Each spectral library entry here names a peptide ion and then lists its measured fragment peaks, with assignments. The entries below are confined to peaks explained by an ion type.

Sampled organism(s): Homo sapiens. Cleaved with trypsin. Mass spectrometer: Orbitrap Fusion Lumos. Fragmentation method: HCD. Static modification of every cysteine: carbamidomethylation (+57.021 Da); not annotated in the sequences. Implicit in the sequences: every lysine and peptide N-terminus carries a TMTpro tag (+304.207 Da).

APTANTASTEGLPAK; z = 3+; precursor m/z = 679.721
198.087 (rel. int. 4) [internal NT-H2O]
216.097 (rel. int. 2) [internal NT]
231.097 (rel. int. 3) [internal TE]
270.108 (rel. int. 1) [internal TEG-H2O]
288.118 (rel. int. 5) [internal TEG]
305.214 (rel. int. 4) [intact tag]
310.208 (rel. int. 20) [y3^2]
375.150 (rel. int. 2) [internal STEG]
376.251 (rel. int. 18) [b1]
384.187 (rel. int. 2) [internal PTAN]
451.320 (rel. int. 30) [y1]
522.357 (rel. int. 16) [y2]
556.341 (rel. int. 3) [b3-H2O]
574.352 (rel. int. 11) [b3]
617.395 (rel. int. 1) [a4]
619.410 (rel. int. 100) [y3]
627.378 (rel. int. 1) [b4-H2O]
645.389 (rel. int. 18) [b4]
732.494 (rel. int. 3) [y4]
759.432 (rel. int. 14) [b5]
789.515 (rel. int. 8) [y5]
842.469 (rel. int. 3) [b6-H2O]
860.480 (rel. int. 9) [b6]
903.523 (rel. int. 1) [a7]
913.505 (rel. int. 2) [b7-H2O]
918.557 (rel. int. 2) [y6]
931.517 (rel. int. 15) [b7]
1000.537 (rel. int. 2) [b8-H2O]
1018.548 (rel. int. 6) [b8]
1248.638 (rel. int. 1) [b10]
1305.661 (rel. int. 5) [b11]
Reliability: very strong, 99%